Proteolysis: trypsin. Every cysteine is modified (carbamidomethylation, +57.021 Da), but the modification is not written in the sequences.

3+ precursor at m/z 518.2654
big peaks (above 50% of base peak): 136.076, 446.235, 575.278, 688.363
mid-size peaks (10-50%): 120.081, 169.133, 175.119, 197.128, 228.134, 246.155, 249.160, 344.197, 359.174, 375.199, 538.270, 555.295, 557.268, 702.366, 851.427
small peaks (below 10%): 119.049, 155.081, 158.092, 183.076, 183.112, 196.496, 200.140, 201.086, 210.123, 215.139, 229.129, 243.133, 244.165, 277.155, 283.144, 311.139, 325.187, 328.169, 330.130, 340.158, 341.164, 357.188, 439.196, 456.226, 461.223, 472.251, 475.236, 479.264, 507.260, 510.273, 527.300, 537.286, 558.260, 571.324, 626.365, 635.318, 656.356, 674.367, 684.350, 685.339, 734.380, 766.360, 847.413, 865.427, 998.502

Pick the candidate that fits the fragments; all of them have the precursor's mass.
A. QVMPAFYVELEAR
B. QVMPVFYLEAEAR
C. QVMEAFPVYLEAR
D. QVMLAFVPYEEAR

B = QVMPVFYLEAEAR. For the b and y ions, the match counts are 6 for A, 14 for B, 5 for C and 6 for D.

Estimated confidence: 99%
Marked peaks: 175.119 is y1; 246.155 is y2; 375.199 is y3; 446.235 is y4; 575.278 is y5; 688.363 is y6; 851.427 is y7; 998.502 is y8; 228.134 is b2; 359.174 is b3; 456.226 is b4; 555.295 is b5; 702.366 is b6; 865.427 is b7; 158.092 is y1-NH3; 229.129 is y2-NH3; 357.188 is y3-H2O; 557.268 is y5-H2O; 210.123 is b2-H2O; 341.164 is b3-H2O; 439.196 is b4-NH3; 537.286 is b5-H2O; 538.270 is b5-NH3; 684.350 is b6-H2O; 685.339 is b6-NH3; 847.413 is b7-H2O; 200.140 is a2; 527.300 is a5; 674.367 is a6; 169.133 is PV-CO internal; 183.076 is EA-H2O internal; 197.128 is PV internal; 201.086 is EA internal; 215.139 is LE-CO internal; 243.133 is LE internal; 249.160 is YL-CO internal; 277.155 is YL internal; 283.144 is FY-CO internal; 311.139 is FY internal; 328.169 is VMP internal; 330.130 is EAE internal; 344.197 is PVF internal; 475.236 is MPVF internal; 507.260 is PVFY internal; 120.081 is Imm-F; 136.076 is Imm-Y